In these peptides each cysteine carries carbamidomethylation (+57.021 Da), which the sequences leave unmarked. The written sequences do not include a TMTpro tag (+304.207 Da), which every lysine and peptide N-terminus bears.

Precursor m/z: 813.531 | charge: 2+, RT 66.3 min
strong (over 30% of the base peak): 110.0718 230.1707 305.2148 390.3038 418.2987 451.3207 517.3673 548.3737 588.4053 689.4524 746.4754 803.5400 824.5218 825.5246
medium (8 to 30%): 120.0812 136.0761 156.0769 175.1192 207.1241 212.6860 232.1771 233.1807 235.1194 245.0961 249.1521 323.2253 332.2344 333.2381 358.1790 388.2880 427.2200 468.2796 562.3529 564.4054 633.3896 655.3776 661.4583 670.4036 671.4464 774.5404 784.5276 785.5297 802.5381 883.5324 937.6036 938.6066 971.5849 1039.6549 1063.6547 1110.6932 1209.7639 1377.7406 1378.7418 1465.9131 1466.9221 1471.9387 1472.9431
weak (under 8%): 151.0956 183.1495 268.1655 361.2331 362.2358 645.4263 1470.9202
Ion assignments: 451.3207 = y1+ +K | 564.4054 = y2+ +I | 824.5218 = y4+ +PY | 937.6036 = y5+ +L | 418.2987 = b1+ +I | 517.3673 = b2+ +V | 588.4053 = b3+ +A | 689.4524 = b4+ +T | 802.5381 = b5+ +L | 671.4464 = b4-H2O+ | 784.5276 = b5-H2O+ | 390.3038 = a1+ | 661.4583 = a4+ | 774.5404 = a5+ | 136.0761 = immonium Y | 305.2148 = tag ion
Candidate peptides:
* IVATLPYIK (prob. 0.99)
Modified residues: only the fixed ones
Calculated monoisotopic mass: 1625.0413 Da
Matched intensity: 42%
Bond coverage: 7 of 8
Source protein: DNA-directed RNA polymerase II subunit RPB2 (POLR2B, P30876)
Position in protein: 256-264
Protein's organism: Homo sapiens
Stretches of unproven order: P6-Y7

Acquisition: The sample was taken from Homo sapiens. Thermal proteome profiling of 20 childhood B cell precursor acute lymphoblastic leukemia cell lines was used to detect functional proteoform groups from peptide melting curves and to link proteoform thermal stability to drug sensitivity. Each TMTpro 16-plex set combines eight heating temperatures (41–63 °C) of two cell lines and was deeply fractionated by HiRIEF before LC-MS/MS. The sample: material: cells; health: childhood B cell precursor acute lymphoblastic leukemia; extract: soluble protein after heat treatment; fraction: 55. The protease here was trypsin. Recorded with HCD fragmentation (instrument: Q Exactive HF).